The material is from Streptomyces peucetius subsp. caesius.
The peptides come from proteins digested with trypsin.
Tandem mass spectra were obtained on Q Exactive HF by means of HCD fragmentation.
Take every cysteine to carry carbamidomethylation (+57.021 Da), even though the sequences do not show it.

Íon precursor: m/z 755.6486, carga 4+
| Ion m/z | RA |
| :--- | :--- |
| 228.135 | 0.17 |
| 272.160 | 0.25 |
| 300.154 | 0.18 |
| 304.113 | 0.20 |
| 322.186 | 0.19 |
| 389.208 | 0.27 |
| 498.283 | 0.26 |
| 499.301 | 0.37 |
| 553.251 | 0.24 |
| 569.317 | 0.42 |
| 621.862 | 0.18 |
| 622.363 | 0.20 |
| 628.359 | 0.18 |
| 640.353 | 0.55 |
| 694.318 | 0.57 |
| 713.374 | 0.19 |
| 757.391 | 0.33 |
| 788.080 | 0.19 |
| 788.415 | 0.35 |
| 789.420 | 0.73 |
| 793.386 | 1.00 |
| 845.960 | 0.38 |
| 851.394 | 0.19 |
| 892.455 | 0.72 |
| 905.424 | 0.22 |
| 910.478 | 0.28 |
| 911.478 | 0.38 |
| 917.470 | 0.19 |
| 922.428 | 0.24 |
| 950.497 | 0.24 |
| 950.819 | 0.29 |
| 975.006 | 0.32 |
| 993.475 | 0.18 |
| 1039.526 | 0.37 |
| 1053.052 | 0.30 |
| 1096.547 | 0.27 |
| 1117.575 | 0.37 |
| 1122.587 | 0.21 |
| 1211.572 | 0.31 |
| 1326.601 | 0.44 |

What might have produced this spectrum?
GLTSDIAKEGVEELGYDRVPLHAAHSVR, probability 99%

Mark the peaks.
498.283,y4
569.317,y5
640.353,y6
389.208,y7++
621.862,y11++
789.420,y14++
845.960,y15++
910.478,y16++
975.006,y17++
1053.052,y19++
1117.575,y20++
788.080,y21+++
950.497,y26+++
272.160,b3
300.154,internal DIA
304.113,internal TSD
322.186,internal LHA
622.363,y11++ 13C
788.415,y21+++ 13C

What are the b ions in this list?
b3.